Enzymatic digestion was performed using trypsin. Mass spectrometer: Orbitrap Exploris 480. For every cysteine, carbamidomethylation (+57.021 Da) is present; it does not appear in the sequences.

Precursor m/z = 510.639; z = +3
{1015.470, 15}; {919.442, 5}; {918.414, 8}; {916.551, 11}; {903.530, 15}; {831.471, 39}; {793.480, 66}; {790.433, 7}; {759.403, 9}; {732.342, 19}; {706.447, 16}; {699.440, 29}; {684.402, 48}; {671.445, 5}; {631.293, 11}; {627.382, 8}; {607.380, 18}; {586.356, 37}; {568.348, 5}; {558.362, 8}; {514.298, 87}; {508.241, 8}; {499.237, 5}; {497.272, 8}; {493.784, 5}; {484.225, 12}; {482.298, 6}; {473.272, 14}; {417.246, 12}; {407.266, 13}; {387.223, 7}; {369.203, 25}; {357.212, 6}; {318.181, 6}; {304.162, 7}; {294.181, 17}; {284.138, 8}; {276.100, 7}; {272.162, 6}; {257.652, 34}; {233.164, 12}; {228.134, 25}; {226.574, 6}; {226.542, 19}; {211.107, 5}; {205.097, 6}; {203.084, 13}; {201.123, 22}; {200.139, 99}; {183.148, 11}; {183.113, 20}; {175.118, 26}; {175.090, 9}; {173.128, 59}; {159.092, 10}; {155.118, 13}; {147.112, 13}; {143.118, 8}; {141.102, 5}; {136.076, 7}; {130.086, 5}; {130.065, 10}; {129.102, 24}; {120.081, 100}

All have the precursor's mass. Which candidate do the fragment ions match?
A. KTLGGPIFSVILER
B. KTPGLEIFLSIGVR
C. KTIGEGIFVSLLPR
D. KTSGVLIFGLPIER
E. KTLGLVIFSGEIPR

D fits best. b and y ions matched: 3 for A, 1 for B, 2 for C, 13 for D and 3 for E.

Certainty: 0.99
Assignments: immonium F (120.081) | b(3)^2 (159.092) | y(1) (175.118) | internal FG (205.097) | b(5)-H2O^2 (228.134) | y(4)^2 (257.652) | y(2) (304.162) | internal IFG (318.181) | internal SGVL (357.212) | y(3) (417.246) | b(5) (473.272) | y(4)-NH3 (497.272) | y(4) (514.298) | a(6) (558.362) | b(6)-H2O (568.348) | b(6) (586.356) | y(5) (627.382) | a(7) (671.445) | y(6) (684.402) | b(7) (699.440) | y(7) (831.471) | b(9) (903.530)
Apparently also in the isolation window: NLSVSILFK, 2+, precursor 510.81. Ions: y(1) (147.112) | y(2) (294.181) | y(3) (407.266) | y(5) (607.380) | y(6) (706.447) | y(7) (793.480)